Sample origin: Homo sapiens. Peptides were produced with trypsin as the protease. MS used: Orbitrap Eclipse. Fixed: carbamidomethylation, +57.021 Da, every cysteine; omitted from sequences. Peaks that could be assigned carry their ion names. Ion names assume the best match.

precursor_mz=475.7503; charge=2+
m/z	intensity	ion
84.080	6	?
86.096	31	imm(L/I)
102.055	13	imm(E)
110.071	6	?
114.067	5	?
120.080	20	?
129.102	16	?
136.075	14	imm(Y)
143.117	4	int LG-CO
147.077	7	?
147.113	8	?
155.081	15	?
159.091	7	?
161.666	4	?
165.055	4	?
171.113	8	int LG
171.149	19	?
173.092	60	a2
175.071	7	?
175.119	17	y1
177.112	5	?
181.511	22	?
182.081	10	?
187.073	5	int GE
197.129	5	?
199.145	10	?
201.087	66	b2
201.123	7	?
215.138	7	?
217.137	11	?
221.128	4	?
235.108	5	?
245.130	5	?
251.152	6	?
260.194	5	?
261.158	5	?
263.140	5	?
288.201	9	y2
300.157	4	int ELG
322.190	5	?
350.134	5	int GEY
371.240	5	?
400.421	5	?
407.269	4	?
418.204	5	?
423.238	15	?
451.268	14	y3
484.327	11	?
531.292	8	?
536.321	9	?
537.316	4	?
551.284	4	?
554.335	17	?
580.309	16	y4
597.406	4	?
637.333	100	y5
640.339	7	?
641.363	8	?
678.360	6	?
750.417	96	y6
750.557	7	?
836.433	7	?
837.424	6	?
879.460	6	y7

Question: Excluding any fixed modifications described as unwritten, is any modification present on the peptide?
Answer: None to report.

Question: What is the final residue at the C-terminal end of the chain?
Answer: Arginine (R)

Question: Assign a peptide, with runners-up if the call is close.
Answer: AELGEYIR
Chance of being right: 99%
Other contenders: n/a